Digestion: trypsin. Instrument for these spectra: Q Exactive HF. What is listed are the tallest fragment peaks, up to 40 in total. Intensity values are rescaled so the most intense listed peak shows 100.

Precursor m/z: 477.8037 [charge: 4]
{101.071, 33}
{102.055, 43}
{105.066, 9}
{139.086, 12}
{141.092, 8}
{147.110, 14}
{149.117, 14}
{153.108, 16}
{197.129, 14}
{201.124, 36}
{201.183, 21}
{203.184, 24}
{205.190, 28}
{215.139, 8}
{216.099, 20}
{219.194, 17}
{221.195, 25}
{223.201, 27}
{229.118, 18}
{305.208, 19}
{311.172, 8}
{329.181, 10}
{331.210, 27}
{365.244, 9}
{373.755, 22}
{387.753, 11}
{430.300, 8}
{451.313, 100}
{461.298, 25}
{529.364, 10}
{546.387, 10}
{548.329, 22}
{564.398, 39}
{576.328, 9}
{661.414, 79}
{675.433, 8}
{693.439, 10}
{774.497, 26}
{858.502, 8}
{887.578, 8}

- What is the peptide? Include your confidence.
  #1 LK(+304.21)DILSQLEIK(+304.21) 0.99

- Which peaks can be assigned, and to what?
  101.071 imm(Q), 102.055 imm(E), 305.208 tag ion, 329.181 int LSQ, 331.210 b3^2, 387.753 b4^2, 451.313 y1, 529.364 b2-17, 546.387 b2, 564.398 y2, 661.414 b3, 675.433 y3-18, 693.439 y3, 774.497 b4, 887.578 b5

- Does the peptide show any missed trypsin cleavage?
  missed=1; after K2.

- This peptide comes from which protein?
  Serpin domain-containing protein (LOC102174291, A0A452E6A2), residues 321 to 331; it is shared, with other genes numbering 2.

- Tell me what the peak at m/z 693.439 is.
  At m/z 693.439 the ion is y3, which denotes the last 3 residues (EIK), charge 1+.